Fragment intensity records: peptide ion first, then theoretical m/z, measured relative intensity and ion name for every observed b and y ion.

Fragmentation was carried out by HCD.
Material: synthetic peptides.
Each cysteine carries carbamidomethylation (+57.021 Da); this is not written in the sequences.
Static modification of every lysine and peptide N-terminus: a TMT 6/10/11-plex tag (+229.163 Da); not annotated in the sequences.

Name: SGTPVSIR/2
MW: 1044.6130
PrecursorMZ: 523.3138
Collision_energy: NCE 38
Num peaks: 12
175.119 100 y1
288.203 6 y2
317.202 13 b1
374.224 6 b2
375.235 8 y3
475.271 54 b3
571.356 17 y5
671.393 33 b5
672.404 10 y6
729.425 15 y7
758.425 48 b6
871.509 15 b7

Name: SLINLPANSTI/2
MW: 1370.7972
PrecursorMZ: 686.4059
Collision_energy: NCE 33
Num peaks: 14
132.102 3 y1
233.150 12 y2
317.202 2 b1
320.182 1 y3
430.286 7 b2
434.225 1 y4
543.370 17 b3
602.314 15 y6
657.413 56 b4
770.497 100 b5
867.550 1 b6
938.587 18 b7
1052.630 8 b8
1139.662 3 b9

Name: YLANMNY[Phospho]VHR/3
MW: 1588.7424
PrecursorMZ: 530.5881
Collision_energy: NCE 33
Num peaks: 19
156.593 4 y2^2+
175.119 29 y1
206.127 3 y3^2+
312.178 35 y2
327.642 7 y4^2+
384.663 12 y5^2+
393.234 28 b1
411.246 34 y3
450.183 16 y6^2+
506.318 53 b2
507.205 4 y7^2+
577.355 73 b3
654.276 45 y4
691.398 100 b4
768.319 59 y5
822.438 13 b5
899.359 13 y6
936.481 6 b6
1013.402 2 y7

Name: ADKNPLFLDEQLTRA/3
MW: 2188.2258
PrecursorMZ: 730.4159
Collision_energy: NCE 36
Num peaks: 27
246.156 5 y2
301.207 10 b1
347.204 8 y3
387.250 17 b3^2+
416.234 44 b2
444.271 100 b4^2+
460.288 6 y4
492.798 45 b5^2+
549.340 100 b6^2+
588.346 19 y5
622.874 52 b7^2+
651.856 1 y11^2+
679.416 17 b8^2+
717.389 48 y6
736.929 52 b9^2+
801.451 15 b10^2+
832.416 15 y7
865.480 11 b11^2+
887.507 19 y13^2+
922.022 2 b12^2+
945.020 4 y14^2+
945.500 19 y8
972.546 2 b13^2+
1092.568 24 y9
1205.652 4 y10
1302.705 12 y11
1416.748 2 y12

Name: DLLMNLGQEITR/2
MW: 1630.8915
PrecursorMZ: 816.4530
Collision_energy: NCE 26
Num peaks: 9
175.119 1 y1
276.167 1 y2
345.197 3 b1
389.251 1 y3
458.281 2 b2
571.365 2 b3
702.406 1 b4
703.373 1 y6
816.449 100 b5

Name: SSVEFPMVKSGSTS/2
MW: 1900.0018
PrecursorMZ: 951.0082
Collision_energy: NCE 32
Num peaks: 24
207.098 1 y2
317.202 23 b1
404.234 28 b2
503.303 34 b3
561.805 3 y9^2+
632.345 100 b4
635.339 2 y10^2+
732.420 63 b9^2+
775.936 24 b10^2+
779.414 75 b5
795.441 29 y6
804.447 16 b11^2+
847.963 36 b12^2+
876.466 12 b6
894.509 14 y7
898.487 38 b13^2+
1007.507 13 b7
1025.550 5 y8
1106.575 9 b8
1122.603 77 y9
1269.671 28 y10
1398.714 15 y11
1497.782 3 y12
1584.814 6 y13

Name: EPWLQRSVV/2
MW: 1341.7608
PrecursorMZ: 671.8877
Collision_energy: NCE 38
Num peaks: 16
118.086 2 y1
217.155 3 y2
359.213 100 b1
456.266 6 b2
460.288 5 y4
492.785 4 y8^2+
520.298 24 b6^2+
563.814 12 b7^2+
588.346 6 y5
613.348 8 b8^2+
642.345 28 b3
701.430 8 y6
755.429 23 b4
883.488 8 b5
887.510 6 y7
984.562 69 y8

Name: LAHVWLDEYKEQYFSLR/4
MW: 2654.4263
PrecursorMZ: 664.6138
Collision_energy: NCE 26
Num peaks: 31
175.119 8 y1
276.179 64 b3^2+
325.713 29 b4^2+
343.254 5 b1
375.235 2 y3
414.291 27 b2
418.753 29 b5^2+
475.295 16 b6^2+
522.303 5 y4
532.808 11 b7^2+
551.350 82 b3
571.996 4 b10^3+
597.329 8 b8^2+
615.010 3 b11^3+
650.419 36 b4
657.696 4 b12^3+
669.346 2 y13^3+
678.861 2 b9^2+
685.367 9 y5
731.898 18 y9^2+
796.420 33 y10^2+
813.425 6 y6
836.498 2 b5
853.933 89 y11^2+
910.475 100 y12^2+
942.468 7 y7
986.041 1 b12^2+
1003.515 89 y13^2+
1053.049 10 y14^2+
1064.609 1 b7
1299.726 1 y8